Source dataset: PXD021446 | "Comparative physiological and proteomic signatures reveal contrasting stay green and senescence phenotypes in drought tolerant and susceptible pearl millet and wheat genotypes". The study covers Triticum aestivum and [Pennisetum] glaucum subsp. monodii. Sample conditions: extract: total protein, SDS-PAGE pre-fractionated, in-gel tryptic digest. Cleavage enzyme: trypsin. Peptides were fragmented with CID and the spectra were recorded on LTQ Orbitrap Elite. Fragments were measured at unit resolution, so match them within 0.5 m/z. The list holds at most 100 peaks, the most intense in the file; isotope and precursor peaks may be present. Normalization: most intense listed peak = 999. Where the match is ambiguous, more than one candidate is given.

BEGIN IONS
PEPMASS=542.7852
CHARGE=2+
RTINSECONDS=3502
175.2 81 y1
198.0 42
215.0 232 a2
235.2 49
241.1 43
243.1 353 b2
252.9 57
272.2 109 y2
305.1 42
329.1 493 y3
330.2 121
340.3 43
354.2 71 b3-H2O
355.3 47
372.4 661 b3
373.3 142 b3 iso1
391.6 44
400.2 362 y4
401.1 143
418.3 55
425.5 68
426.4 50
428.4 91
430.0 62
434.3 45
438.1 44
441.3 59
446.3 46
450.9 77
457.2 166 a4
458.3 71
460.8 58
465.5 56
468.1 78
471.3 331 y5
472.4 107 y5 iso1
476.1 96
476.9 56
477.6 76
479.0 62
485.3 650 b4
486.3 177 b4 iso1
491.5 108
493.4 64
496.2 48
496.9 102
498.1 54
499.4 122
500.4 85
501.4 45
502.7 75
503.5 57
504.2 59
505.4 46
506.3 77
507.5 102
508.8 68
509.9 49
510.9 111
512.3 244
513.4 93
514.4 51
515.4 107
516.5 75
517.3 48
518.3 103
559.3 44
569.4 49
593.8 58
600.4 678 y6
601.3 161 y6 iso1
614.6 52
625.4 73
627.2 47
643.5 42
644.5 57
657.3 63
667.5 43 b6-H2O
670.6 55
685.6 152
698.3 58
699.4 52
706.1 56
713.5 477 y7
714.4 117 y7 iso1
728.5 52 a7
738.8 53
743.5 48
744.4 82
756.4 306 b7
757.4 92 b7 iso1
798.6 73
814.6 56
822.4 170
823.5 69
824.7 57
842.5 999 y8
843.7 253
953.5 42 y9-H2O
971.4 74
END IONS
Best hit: IEEIEAAGPR, 99%
Chemical formula: C46H77N13O17; Calculated mass: 1083.5560 Da; Bond coverage: 8 of 9; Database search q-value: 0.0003; Observed mass: 1083.556 Da